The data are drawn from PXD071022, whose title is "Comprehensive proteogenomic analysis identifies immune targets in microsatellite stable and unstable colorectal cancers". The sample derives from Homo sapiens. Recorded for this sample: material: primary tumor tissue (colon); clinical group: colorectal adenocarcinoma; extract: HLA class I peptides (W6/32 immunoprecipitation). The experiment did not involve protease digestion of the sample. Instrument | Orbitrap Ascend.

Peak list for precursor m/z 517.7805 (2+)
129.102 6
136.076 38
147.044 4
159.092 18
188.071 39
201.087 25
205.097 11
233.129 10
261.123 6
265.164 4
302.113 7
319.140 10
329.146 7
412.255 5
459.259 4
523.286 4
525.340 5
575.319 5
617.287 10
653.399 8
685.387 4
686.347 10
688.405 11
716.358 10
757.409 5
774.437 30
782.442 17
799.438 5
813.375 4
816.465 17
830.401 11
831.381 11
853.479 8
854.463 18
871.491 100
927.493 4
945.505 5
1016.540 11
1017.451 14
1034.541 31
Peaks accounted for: Imm-Y at 136.076 | y(2)-18 at 201.087 | a(2) at 233.129 | b(2) at 261.123 | y(3)-18 at 329.146 | PSKV internal at 412.255 | PSKVI internal at 525.340 | b(5) at 575.319 | PSKVIQ internal at 653.399 | b(6) at 688.405 | y(7)-17 at 757.409 | y(7) at 774.437 | b(7)-17 at 799.438 | b(7) at 816.465 | y(8)-18 at 853.479 | y(8)-17 at 854.463 | y(8) at 871.491 | b(8)-18 at 927.493 | b(8) at 945.505
Best hit: YPSKVIQEA
Confidence: 99%
Elemental formula: C47H75N11O15 | Calculated monoisotopic mass: 1033.5444 Da | Share of listed intensity explained: 56% | Bonds covered: 6 of 8 | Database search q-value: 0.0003 | Taxon: Homo sapiens